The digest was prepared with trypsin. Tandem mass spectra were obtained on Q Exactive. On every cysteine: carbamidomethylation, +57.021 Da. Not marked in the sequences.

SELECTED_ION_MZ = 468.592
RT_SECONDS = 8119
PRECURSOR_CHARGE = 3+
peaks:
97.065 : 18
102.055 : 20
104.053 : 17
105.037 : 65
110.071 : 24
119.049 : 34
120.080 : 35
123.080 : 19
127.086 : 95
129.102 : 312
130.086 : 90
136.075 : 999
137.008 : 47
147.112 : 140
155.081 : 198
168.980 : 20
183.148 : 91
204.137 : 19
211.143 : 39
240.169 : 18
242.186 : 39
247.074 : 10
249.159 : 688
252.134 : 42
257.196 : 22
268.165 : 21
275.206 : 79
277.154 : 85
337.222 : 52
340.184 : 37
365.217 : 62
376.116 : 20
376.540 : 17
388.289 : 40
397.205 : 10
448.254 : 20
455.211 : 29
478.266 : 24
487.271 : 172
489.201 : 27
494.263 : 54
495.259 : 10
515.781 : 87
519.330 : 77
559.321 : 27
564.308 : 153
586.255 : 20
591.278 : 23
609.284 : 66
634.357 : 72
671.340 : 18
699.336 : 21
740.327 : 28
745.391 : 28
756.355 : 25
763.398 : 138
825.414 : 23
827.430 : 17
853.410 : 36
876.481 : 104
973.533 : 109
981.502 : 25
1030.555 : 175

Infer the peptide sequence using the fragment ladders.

Given a precursor m/z of 468.592 and a charge of 3+, the neutral mass equals 1402.754 Da.

y series, read from the C-terminus, starting from water plus a proton (19.018):
y1 147.112: +128.094 = K
y2 275.206: +128.094 = K
y3 388.289: +113.083 = L/I
y4 519.330: +131.041 = M
y5 634.357: +115.027 = D
y6 763.398: +129.041 = perhaps E
y7 876.481: +113.083 = L/I
y8 973.533: +97.052 = P
y9 1030.555: +57.022 = G
Subtracting the last y ion from MH+: 373.21 = unidentified residues

These singly charged ions give only part of the sequence: {373.21}GPL{129.041}DMLKK. Mass does not tell L from I, so L stands for either.

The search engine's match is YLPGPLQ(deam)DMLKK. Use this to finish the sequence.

373.21: YLP, 373.200 by calculation
129.041: Q(deam), 129.043 by calculation
Peptide mass: 1402.753 Da (calculated).

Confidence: 99%
Fragment annotation:
m/z 104.053: immonium M
m/z 127.086: internal PG-CO
m/z 129.102: y1-H2O
m/z 130.086: y1-NH3
m/z 136.075: immonium Y
m/z 147.112: y1
m/z 155.081: internal PG
m/z 183.148: internal LP-CO
m/z 211.143: internal LP
m/z 242.186: internal LK
m/z 247.074: internal DM
m/z 249.159: a2
m/z 252.134: internal PGP
m/z 257.196: y2-H2O
m/z 268.165: internal LPG
m/z 275.206: y2
m/z 277.154: b2
m/z 340.184: internal PLQ(deam)
m/z 365.217: internal LPGP
m/z 376.116: internal Q(deam)DM
m/z 376.540: y10^3
m/z 388.289: y3
m/z 397.205: internal GPLQ(deam)
m/z 455.211: internal PLQ(deam)D
m/z 478.266: y8-H2O^2
m/z 487.271: y8^2
m/z 489.201: internal LQ(deam)DM
m/z 515.781: y9^2
m/z 519.330: y4
m/z 564.308: y10^2
m/z 586.255: internal PLQ(deam)DM
m/z 609.284: internal PGPLQ(deam)D
m/z 634.357: y5
m/z 699.336: internal PLQ(deam)DML
m/z 745.391: y6-H2O
m/z 763.398: y6
m/z 876.481: y7
m/z 973.533: y8
m/z 1030.555: y9